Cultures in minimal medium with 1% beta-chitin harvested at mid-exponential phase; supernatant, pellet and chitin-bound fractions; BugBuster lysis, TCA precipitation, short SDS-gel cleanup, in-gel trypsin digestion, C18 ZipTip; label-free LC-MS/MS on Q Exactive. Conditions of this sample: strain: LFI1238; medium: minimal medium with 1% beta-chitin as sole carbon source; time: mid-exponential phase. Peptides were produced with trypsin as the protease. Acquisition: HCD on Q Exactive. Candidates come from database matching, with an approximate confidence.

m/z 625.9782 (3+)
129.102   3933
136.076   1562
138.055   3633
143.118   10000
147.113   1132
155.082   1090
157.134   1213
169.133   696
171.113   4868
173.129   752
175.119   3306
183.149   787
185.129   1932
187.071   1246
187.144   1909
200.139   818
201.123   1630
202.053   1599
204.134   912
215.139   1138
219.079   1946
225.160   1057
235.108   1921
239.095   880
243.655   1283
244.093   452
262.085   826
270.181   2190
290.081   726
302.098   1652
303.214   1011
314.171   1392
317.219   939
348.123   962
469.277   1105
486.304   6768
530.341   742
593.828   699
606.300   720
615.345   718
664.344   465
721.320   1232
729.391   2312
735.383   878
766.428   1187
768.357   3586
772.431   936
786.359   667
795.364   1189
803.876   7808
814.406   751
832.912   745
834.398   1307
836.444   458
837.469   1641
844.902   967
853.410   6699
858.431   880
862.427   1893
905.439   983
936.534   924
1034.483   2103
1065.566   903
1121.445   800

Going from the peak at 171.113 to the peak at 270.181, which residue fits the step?
Subtraction gives 99.068, which matches the residue mass of valine (V) (99.068).

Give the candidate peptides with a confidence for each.
GIVAYRDNEENEPLTR, probability 99%

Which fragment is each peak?
136.076 = imm Y, 143.118 = a2, 171.113 = b2, 175.119 = y1, 187.144 = LT-CO internal, 215.139 = LT internal, 235.108 = AY internal, 243.655 = y4++, 244.093 = NE internal, 270.181 = b3, 469.277 = y4-NH3, 486.304 = y4, 615.345 = y5, 729.391 = y6, 768.357 = y12++, 795.364 = y13-NH3++, 803.876 = y13++, 844.902 = y14-NH3++, 853.410 = y14++, 858.431 = y7
Another precursor seems to contribute: AM(+15.99)EALDEC(+57.02)IGK [z=2] - 147.113 = y1, 204.134 = y2, 219.079 = b2, 317.219 = y3, 348.123 = b3, 721.320 = y6, 834.398 = y7, 905.439 = y8, 1034.483 = y9